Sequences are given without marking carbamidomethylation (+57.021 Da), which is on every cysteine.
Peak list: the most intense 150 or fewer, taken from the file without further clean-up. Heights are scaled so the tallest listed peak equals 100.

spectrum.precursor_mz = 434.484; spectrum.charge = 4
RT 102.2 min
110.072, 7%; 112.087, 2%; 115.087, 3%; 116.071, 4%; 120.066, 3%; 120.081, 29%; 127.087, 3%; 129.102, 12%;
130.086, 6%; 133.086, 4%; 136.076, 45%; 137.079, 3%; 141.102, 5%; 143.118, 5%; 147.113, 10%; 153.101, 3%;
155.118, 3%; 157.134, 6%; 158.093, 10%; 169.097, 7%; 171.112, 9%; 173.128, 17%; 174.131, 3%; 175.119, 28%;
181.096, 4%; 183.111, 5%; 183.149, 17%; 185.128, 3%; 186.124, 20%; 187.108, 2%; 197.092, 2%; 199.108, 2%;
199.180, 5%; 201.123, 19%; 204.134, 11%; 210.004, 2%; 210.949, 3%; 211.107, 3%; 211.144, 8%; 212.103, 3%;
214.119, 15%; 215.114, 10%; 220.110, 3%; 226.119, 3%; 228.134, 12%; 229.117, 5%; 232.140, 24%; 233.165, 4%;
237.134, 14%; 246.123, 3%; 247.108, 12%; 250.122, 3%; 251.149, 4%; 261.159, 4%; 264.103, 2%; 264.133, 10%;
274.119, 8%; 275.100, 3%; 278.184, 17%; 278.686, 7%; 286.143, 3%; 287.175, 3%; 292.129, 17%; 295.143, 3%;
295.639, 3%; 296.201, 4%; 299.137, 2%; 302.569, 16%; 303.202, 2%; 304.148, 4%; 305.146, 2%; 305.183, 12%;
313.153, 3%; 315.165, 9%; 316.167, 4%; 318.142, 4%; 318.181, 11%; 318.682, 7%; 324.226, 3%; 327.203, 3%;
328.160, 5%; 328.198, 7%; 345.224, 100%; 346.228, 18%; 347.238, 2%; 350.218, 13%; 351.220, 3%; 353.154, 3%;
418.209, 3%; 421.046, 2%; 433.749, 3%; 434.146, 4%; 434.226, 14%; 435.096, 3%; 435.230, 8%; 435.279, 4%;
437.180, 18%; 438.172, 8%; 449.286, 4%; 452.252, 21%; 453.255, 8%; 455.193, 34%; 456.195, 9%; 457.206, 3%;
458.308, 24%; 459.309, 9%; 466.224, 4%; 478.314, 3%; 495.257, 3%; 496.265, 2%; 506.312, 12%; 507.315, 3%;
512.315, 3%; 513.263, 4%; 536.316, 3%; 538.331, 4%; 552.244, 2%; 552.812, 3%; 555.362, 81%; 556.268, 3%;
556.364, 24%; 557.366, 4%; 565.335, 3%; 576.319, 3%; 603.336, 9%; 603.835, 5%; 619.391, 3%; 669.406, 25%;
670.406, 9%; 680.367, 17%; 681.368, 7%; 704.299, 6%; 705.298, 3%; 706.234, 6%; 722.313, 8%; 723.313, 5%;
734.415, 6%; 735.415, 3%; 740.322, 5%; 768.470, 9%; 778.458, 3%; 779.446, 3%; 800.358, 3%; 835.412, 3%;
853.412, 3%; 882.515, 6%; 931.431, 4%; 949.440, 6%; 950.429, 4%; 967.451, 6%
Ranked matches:
* QYYPTSLNVNPLLGR 0.99
Formula: C79H123N21O23 | Theoretical neutral mass: 1733.9101 Da | Explained intensity: 60% | Bond coverage: 12 of 14 | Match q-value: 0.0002 | Protein match: 56 kDa early-staged encapsulation-inducing protein (enp-2, Q9Y1W6) | Species: Tenebrio molitor | Order not shown by the fragments: Q1-Y2, T5-S6
Fragment annotation: y3 (345.224); y5 (555.362); imm. Y (136.076); b3 (455.193); y1 (175.119); y6 (669.406); y4 (458.308); y5 isotope (556.364); y2 (232.140); internal-NV-CO (186.124); internal-SL (201.123); y3 isotope (346.228); b3-H2O (437.180); b2 (292.129); internal-SL-CO (173.128); internal-PL-CO (183.149); y5++ (278.184); internal-NV (214.119); internal-LN (228.134); a2 (264.133); y2-NH3 (215.114); y1-NH3 (158.093); y7 (768.470); internal-SLN (315.165); internal-LG (171.112); b3 isotope (456.195); y6 isotope (670.406); y4 isotope (459.309); b6-H2O (722.313); b2-H2O (274.119); internal-PL (211.144); y3-NH3 (328.198); y5++ isotope (278.686); b8-H2O (949.440); b8 (967.451); y8 (882.515); internal-LG-CO (143.118); b6-H2O isotope (723.313); internal-NVN (328.160); internal-SL-H2O (183.111); b6 (740.322); b8-NH3 (950.429); internal-PTSLN (513.263); y5 2nd isotope (557.366); internal-SLN isotope (316.167); y5-NH3 (538.331); internal-PT-H2O (181.096); internal-LNV (327.203); internal-NP (212.103); internal-SL-CO isotope (174.131); b2-NH3 (275.100); imm. Y isotope (137.079); internal-PLL (324.226); b7 (853.412); imm. R-NH3 (112.087); b4 (552.244); internal-PT (199.108)
Likely interfering peptide: VHLVGIDIFTGK, 3+, precursor 433.59. Ions: y1 (147.113); y2 (204.134); b2 (237.134); y3 (305.183); b3 (350.218); b4 (449.286); y4 (452.252); b5 (506.312); y5 (565.335); b6 (619.391); b7 (734.415)

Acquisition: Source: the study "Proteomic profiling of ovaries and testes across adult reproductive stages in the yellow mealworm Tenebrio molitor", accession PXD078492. In terms of species, the sample is from Tenebrio molitor. Sample details: material: ovary; time: 1 days post-eclosion. Digestion enzyme: trypsin. Fragmentation by HCD; spectra measured on Q Exactive HF.